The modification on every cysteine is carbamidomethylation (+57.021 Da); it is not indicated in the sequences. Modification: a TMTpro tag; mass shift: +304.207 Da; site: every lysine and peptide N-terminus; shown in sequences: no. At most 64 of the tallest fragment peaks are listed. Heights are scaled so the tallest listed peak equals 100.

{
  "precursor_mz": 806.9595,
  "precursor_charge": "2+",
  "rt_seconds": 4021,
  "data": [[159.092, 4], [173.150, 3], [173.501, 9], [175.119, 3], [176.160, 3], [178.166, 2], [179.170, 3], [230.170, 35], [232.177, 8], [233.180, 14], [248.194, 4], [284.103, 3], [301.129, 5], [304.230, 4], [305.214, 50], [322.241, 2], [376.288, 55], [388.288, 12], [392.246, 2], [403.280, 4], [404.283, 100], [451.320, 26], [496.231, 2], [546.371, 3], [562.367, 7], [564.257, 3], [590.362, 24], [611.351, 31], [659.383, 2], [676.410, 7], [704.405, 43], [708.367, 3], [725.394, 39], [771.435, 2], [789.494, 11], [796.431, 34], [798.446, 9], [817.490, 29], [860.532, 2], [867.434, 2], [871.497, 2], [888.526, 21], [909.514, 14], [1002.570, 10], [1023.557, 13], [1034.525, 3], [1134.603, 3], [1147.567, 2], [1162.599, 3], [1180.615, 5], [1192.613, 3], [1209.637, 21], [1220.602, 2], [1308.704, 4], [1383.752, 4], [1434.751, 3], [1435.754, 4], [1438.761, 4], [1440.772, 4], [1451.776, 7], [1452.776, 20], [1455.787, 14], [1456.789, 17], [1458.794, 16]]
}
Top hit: VWNLANCK
Conf.: 0.99
Elemental formula: C60[13C]14H119N15[15N]4O18S
Precursor error: -0.5 ppm
Bonds covered: 7 of 7
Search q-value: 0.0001
Fragment assignments: 159.09 imm W | 301.13 int. WN | 305.21 cleaved tag | 376.29 a1 | 404.28 b1 | 451.32 y1 | 562.37 a2 | 590.36 b2 | 611.35 y2 | 676.41 a3 | 704.41 b3 | 708.37 y3-NH3 | 725.39 y3 | 789.49 a4 | 796.43 y4 | 798.45 prec-NH3²⁺ | 817.49 b4 | 860.53 a5 | 871.50 b5-NH3 | 888.53 b5 | 909.51 y5 | 1002.57 b6 | 1023.56 y6 | 1134.60 a7 | 1162.60 b7 | 1192.61 y7-NH3 | 1209.64 y7

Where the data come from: The biological material was derived from Rattus norvegicus. Sample details: material: whole brain. Proteins were subjected to digestion with trypsin. Spectra were recorded on Orbitrap Fusion using HCD fragmentation.